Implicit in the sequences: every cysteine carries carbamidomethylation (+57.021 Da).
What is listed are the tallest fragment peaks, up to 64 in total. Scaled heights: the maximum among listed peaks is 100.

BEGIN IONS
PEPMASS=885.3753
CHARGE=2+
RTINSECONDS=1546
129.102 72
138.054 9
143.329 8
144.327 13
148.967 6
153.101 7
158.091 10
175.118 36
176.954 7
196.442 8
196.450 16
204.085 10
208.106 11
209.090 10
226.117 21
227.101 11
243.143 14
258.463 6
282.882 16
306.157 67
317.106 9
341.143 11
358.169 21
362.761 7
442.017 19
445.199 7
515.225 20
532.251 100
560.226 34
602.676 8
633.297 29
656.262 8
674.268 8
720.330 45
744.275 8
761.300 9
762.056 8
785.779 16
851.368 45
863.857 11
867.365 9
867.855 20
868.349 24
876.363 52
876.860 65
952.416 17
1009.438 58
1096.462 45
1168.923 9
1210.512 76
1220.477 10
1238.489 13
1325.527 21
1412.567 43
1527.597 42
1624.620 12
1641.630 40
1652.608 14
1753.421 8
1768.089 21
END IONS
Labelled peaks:
158.091	y(1)-NH3
175.118	y(1)
209.090	int PE-H2O
226.117	b(2)-NH3
227.101	int PE
243.143	b(2)
306.157	y(2)
317.106	int NDS
341.143	b(3)-NH3
358.169	b(3)
445.199	b(4)
515.225	y(4)-NH3
532.251	y(4)
560.226	b(5)
633.297	y(5)
656.262	b(6)-H2O
674.268	b(6)
720.330	y(6)
744.275	b(7)-NH3
761.300	b(7)
851.368	y(7)
876.363	p-H2O²⁺
876.860	p-NH3²⁺
952.416	y(8)
1009.438	y(9)
1096.462	y(10)
1210.512	y(11)
1220.477	b(12)-H2O
1238.489	b(12)
1325.527	y(12)
1412.567	y(13)
1527.597	y(14)
1624.620	y(15)-NH3
1641.630	y(15)
Ranked matches:
* KNDSDNSGTMSTPEMR	confident, 99%
Elemental formula: C67H112N22O30S2; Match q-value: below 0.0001; Measured neutral mass: 1768.736 Da; Order not shown by the fragments: P13-E14

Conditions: The sample was obtained from Sparus aurata. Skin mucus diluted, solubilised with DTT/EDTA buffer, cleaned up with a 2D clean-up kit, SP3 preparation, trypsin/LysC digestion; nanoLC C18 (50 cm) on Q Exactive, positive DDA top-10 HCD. Conditions of this sample: material: skin mucus; treatment: hypoxia. The peptides result from digestion with trypsin. Acquisition was done on Q Exactive.